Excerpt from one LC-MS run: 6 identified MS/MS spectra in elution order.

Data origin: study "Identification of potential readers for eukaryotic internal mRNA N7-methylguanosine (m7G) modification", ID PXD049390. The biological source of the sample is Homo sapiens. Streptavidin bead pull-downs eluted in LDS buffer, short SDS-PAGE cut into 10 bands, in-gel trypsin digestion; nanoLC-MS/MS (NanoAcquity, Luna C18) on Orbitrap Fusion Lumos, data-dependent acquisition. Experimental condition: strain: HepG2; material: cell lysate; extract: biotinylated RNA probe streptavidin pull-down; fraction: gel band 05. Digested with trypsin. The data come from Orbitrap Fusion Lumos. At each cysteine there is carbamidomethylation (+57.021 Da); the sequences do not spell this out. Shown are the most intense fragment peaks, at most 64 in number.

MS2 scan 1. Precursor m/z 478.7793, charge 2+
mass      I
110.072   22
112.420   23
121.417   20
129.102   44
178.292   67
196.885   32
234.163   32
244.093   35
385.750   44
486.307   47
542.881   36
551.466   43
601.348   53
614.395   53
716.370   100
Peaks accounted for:
486.307 → y(4)
614.395 → y(5)
385.750 → y(7)++
244.093 → b(3)
First choice: GEGVKLTPR
Chance of being right: 0.99
Lower-ranked matches: none
Calculated monoisotopic mass: 955.5451 Da | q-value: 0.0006 | Residues whose order the peaks leave open: G1-E2, L6-R9

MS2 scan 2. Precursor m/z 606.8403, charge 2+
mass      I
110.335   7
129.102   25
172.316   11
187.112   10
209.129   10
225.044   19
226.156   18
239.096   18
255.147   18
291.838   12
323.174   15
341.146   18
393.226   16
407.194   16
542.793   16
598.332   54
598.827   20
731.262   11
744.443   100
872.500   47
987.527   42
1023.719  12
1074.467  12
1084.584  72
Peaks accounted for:
744.443 → y(6)
872.500 → y(7)
987.527 → y(8)
1084.584 → y(9)
542.793 → y(9)++
226.156 → b(2)
255.147 → y(2)-NH3
209.129 → b(2)-NH3
323.174 → b(3)-H2O
598.332 → precursor-NH3++
341.146 → PDQ internal
First choice: KPDQPLYVPR
Chance of being right: 0.90
Lower-ranked matches: none
Calculated monoisotopic mass: 1211.6663 Da | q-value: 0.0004 | Residues whose order the peaks leave open: P5-R10

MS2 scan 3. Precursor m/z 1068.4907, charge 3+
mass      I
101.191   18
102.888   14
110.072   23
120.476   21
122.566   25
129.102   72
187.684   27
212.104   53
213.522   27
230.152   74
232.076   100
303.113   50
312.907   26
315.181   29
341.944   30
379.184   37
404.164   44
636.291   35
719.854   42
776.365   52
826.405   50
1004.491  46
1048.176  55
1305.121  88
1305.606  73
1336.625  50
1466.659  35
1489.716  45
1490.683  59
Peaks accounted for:
379.184 → y(3)
636.291 → y(5)
1466.659 → y(13)
1336.625 → y(24)++
232.076 → b(2)
303.113 → b(3)
404.164 → b(4)
776.365 → b(14)++
315.181 → y(3)-CH4SO
1305.606 → b(12)-H2O
110.072 → imm(H)
First choice: ACATKPEELSVHNNVSTQSNGSQQAWGM(+15.99)R
Chance of being right: 0.90
Lower-ranked matches: none
Calculated monoisotopic mass: 3202.4520 Da | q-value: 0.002 | Residues whose order the peaks leave open: A1-C2, P6-N14, V15-S16, T17-Q24, A25-W26, G27-R29

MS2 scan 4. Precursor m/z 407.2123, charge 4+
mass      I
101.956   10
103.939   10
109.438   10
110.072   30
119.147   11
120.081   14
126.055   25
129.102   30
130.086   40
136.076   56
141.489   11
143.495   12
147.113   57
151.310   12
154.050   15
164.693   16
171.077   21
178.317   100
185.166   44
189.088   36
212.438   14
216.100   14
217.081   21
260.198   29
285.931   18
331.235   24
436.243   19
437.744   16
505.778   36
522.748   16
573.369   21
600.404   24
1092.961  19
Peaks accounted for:
147.113 → y(1)
260.198 → y(2)
331.235 → y(3)
573.369 → y(5)
505.778 → y(8)++
217.081 → b(2)
129.102 → y(1)-H2O
130.086 → y(1)-NH3
189.088 → a(2)
216.100 → NT internal
110.072 → imm(H)
136.076 → imm(Y)
First choice: SENTAIHHYLEALK
Chance of being right: 0.90
Lower-ranked matches: none
Calculated monoisotopic mass: 1624.8209 Da | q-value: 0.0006 | Residues whose order the peaks leave open: S1-E2, N3-I6, H7-Y9, L10-E11

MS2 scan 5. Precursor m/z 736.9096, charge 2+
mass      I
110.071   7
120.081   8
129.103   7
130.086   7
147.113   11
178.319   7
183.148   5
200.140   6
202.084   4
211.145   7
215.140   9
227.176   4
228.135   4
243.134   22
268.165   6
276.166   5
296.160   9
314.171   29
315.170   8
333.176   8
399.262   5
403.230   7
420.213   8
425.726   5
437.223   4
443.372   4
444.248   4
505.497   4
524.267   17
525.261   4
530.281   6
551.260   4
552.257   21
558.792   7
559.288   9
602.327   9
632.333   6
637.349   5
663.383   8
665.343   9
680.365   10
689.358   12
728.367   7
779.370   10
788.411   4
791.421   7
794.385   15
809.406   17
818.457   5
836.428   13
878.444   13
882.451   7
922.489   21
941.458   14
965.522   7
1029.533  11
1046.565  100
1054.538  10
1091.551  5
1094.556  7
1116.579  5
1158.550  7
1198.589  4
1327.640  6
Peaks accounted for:
602.327 → y(6)
689.358 → y(7)
836.428 → y(8)
1046.565 → y(10)
243.134 → b(2)
314.171 → b(3)
1029.533 → y(10)-NH3
663.383 → y(13)-H2O++
296.160 → b(3)-H2O
215.140 → a(2)
120.081 → imm(F)
First choice: ELALPLFSPATASR
Chance of being right: 0.90
Lower-ranked matches: none
Calculated monoisotopic mass: 1471.8035 Da | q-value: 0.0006 | Residues whose order the peaks leave open: E1-L2, P5-L6, P9-R14
Further peaks fit a co-eluting peptide: LGEHNIDVLEGNEQFINAAK, 3+, precursor 737.71. Ions: y(1) 147.113, y(4) 403.230, b(5) 551.260, b(7) 779.370, b(8) 878.444, y(10) 1091.551

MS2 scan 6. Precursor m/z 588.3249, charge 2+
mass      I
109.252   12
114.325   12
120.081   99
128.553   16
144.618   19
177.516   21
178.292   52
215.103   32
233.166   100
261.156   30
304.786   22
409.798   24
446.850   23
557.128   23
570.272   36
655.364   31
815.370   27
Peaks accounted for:
655.364 → y(5)
261.156 → b(2)
233.166 → a(2)
120.081 → imm(F)
First choice: LFIM(+15.99)VMHIR
Chance of being right: 0.90
Lower-ranked matches: none
Calculated monoisotopic mass: 1174.6355 Da | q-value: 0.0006 | Residues whose order the peaks leave open: L1-F2, I3-M4, V5-R9